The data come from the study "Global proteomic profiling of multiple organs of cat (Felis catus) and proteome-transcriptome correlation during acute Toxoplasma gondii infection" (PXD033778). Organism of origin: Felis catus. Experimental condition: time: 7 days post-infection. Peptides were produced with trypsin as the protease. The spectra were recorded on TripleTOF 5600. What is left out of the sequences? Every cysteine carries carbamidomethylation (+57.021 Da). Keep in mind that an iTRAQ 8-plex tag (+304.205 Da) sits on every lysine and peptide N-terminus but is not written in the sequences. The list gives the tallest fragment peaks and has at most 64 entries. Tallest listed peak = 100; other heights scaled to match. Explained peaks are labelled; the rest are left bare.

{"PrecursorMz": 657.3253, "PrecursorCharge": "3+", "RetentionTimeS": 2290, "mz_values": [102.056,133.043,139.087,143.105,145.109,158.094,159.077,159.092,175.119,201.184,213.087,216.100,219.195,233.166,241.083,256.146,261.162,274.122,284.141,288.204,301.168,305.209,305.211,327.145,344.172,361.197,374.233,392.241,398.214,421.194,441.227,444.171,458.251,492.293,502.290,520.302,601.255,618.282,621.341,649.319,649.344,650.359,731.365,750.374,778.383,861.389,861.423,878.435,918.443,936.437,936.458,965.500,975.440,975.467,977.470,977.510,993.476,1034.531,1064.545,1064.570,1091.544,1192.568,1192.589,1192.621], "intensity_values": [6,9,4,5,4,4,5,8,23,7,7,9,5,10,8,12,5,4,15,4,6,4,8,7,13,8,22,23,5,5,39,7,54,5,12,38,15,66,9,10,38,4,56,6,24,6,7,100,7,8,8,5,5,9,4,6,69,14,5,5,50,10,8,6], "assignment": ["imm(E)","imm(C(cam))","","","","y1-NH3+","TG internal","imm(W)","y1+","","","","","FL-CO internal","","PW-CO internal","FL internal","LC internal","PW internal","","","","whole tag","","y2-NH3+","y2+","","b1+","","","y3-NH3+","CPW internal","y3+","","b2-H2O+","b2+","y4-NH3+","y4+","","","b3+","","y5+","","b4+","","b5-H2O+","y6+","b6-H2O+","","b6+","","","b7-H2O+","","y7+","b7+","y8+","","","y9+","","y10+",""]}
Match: SQEETGGVFLCPWR
Confidence: 0.99
Other possibilities: none close
Mods: only the fixed ones
Calculated mass: 1968.9671 Da
Precursor mass error: -6.6 ppm
Bond coverage: 13 of 13
Source protein: Integrin subunit alpha 2b (ITGA2B, A0ABI7ZM89)
Residues whose order the peaks leave open: none